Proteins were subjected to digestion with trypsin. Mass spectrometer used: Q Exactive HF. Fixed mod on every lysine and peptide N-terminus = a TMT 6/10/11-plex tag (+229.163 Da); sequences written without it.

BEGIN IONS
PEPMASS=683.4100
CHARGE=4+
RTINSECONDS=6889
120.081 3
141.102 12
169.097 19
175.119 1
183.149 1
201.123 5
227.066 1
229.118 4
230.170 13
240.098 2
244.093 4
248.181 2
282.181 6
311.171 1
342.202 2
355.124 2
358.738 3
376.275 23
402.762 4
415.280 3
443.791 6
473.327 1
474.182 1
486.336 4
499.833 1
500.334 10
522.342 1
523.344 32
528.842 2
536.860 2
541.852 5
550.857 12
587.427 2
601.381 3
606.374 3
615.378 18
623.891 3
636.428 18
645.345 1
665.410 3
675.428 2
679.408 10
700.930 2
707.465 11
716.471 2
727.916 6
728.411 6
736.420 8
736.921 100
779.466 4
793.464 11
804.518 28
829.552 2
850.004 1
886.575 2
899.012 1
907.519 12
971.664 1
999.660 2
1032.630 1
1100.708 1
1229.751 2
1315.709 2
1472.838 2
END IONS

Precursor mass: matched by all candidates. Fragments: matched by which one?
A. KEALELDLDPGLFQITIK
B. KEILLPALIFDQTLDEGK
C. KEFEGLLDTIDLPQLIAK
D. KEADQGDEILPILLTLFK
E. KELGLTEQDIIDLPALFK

The answer is KELGLTEQDIIDLPALFK, option E. The number of matched b and y ions is 4 for A, 6 for B, 4 for C, 6 for D and 26 for E.

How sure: high
Peak assignments: {"y1 +K": 376.275, "y2 +F": 523.344, "y3 +L": 636.428, "y4 +A": 707.465, "y5 +P": 804.518, "y5++": 402.762, "y7 +DL": 1032.630, "b1 +K": 587.427, "b2 +E": 716.471, "b2++": 358.738, "b3 +L": 829.552, "b3++": 415.280, "b4 +G": 886.575, "b4++": 443.791, "b5 +L": 999.660, "b5++": 500.334, "b6 +T": 1100.708, "b6++": 550.857, "b7 +E": 1229.751, "b7++": 615.378, "b8++ +Q": 679.408, "b9 +D": 1472.838, "b9++": 736.921, "b10++ +I": 793.464, "b11++ +I": 850.004, "b12++ +D": 907.519, "b6-H2O++": 541.852, "b7-H2O++": 606.374, "b9-H2O++": 727.916, "b9-NH3++": 728.411, "b12-NH3++": 899.012, "a5": 971.664, "internal PA-CO": 141.102, "internal PA": 169.097, "internal DI-CO": 201.123, "internal DI": 229.118, "internal QD": 244.093, "internal LPA": 282.181, "internal DII": 342.202, "internal TEQD": 474.182, "F immonium": 120.081, "intact tag": 230.170}